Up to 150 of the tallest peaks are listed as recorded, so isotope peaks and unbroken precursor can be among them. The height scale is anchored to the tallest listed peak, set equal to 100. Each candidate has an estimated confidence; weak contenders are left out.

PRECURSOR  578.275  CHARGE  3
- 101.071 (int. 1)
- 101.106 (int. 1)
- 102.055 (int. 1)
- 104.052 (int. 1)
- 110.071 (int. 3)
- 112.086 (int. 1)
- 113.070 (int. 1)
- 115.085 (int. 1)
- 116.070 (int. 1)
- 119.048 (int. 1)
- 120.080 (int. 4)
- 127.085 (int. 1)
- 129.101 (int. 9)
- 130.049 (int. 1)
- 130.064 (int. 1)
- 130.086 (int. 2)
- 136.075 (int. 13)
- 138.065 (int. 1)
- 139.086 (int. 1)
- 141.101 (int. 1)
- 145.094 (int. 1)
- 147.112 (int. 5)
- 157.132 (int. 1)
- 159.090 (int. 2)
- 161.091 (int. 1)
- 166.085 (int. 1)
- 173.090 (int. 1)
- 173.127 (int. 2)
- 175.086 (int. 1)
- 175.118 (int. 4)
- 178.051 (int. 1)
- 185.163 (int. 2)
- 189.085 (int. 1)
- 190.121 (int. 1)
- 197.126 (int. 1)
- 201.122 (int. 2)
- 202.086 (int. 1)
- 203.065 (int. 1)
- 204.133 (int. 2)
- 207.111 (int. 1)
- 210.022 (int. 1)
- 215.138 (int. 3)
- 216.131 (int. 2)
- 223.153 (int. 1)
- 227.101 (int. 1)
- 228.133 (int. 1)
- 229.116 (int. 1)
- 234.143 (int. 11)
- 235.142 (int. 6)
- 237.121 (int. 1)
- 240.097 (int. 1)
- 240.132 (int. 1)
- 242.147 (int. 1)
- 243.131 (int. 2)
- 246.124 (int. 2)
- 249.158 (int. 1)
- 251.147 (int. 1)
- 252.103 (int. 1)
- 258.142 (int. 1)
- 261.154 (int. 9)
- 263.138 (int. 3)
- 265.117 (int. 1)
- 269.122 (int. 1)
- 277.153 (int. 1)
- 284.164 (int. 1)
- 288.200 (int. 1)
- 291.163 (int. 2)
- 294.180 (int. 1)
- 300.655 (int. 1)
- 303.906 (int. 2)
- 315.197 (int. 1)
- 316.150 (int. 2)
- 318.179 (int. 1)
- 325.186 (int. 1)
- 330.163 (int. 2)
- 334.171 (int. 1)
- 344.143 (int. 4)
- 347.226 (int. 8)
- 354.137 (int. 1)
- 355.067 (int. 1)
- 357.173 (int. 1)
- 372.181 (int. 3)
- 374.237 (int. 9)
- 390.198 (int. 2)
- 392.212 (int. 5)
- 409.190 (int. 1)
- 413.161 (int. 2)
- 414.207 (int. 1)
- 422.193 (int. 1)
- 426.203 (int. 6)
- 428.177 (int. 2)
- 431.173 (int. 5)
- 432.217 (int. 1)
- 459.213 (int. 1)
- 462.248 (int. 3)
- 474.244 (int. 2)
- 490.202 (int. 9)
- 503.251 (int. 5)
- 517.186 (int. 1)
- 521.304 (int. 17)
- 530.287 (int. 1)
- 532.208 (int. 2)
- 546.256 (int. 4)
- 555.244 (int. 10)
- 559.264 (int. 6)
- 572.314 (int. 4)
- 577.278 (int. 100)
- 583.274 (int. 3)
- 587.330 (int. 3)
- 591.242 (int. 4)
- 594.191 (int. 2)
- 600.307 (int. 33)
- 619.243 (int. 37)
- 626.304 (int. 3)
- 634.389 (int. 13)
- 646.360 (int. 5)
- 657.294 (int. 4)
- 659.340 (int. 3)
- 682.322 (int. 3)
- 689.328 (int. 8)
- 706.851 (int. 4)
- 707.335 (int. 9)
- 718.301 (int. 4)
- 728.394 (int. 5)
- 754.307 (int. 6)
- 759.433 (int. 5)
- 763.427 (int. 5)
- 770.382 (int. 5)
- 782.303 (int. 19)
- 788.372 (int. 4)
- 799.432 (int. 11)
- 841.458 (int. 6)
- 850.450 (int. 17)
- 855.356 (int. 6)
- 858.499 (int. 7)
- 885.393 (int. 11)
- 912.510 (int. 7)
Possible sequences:
#1 RAM[+15.9949]DEYTSEIFLGGK (99%)
Molecular formula: C75H117N19O26S
Calculated monoisotopic mass: 1731.8138 Da
Bond coverage: 11 of 14
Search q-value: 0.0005
Source protein: inositol-3-phosphate synthase (PPAR00522_LOCUS19933, A0A7S0VHK9)
Residues: 394-408
Precursor neutral mass: 1731.803 Da
Residues whose order the peaks leave open: R1-D4
Labelled peaks: K immonium (101.106); E immonium (102.055); M immonium (104.052); R-NH3 immonium (112.086); F immonium (120.080); y1-H2O (129.101); y1-NH3 (130.086); Y immonium (136.075); y1 (147.112); y2 (204.133); internal LGG (228.133); y3 (261.154); internal FLG (318.179); internal SEI (330.163); b3-H2O (357.173); y4 (374.237); internal EIF (390.198); b4-CH4SO (426.203); b4 (490.202); y5 (521.304); b5-CH4SO (555.244); b5 (619.243); y6 (634.389); y7 (763.427); b6 (782.303); y8 (850.450)

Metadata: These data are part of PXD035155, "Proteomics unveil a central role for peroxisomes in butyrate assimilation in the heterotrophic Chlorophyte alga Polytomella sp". Sample: Polytomella sp. SAG 198.80. Digestion enzyme: trypsin. The instrument was Q Exactive HF.